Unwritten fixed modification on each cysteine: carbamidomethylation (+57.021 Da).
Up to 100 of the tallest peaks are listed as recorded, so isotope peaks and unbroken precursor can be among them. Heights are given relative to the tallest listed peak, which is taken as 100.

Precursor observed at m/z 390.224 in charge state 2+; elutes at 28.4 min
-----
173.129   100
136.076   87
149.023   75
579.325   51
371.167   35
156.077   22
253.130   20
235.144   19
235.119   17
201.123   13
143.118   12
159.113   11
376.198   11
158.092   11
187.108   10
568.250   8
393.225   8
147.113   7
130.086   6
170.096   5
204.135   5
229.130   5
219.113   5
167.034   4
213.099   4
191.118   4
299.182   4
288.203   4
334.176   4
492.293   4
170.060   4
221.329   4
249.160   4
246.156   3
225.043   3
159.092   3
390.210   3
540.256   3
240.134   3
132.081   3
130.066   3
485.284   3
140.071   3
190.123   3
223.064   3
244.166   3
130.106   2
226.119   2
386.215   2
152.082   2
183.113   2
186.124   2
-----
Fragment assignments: 246.156: y2; 393.225: y3; 492.293: y4; 579.325: y5; 201.123: b2; 158.092: y1-17; 229.130: y2-17; 376.198: y3-17; 183.113: b2-18; 173.129: a2; 334.176: internal SVF
ID: TVSVFAR (prob. 90%)
Monoisotopic mass: 778.4337 Da | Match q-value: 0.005 | Taxon: Equus caballus | Observed mass: 778.433 Da

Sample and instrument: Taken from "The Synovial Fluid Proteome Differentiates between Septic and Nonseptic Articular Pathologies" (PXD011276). The origin of the sample is Equus caballus. Recorded for this sample: material: synovial fluid; health: osteoarthritis; extract: ProteoMiner low-abundance protein enrichment, on-bead tryptic digest. The digest was prepared with trypsin. The experiment used Q Exactive as its mass spectrometer.